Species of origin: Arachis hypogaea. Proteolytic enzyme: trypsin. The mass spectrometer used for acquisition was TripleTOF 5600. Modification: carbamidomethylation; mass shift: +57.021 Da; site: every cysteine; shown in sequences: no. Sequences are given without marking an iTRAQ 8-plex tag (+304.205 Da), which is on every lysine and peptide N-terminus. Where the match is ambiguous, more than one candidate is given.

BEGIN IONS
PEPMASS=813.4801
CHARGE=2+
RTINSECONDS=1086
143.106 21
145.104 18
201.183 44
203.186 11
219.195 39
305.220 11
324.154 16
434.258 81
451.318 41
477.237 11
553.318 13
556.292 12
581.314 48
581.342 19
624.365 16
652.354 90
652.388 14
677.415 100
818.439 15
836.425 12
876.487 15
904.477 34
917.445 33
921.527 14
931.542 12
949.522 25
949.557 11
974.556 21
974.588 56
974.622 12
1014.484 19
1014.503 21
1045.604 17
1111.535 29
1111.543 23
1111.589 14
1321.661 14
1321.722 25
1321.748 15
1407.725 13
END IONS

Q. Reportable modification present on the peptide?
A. None to report.

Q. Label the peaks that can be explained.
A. b(1) (434.258) | y(1) (451.318) | a(2) (553.318) | b(2) (581.314) | a(3) (624.365) | b(3) (652.354) | y(3) (677.415) | b(5)-H2O (818.439) | a(6) (921.527) | b(6) (949.522) | y(6) (974.588) | y(7) (1045.604)

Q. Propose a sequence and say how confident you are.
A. EFAPSIPEK (confidence 98%)

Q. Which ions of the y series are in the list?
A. y1, y3, y6 and y7.

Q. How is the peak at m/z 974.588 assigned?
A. m/z 974.588 = y(6); the last 6 residues (PSIPEK), charge 1+.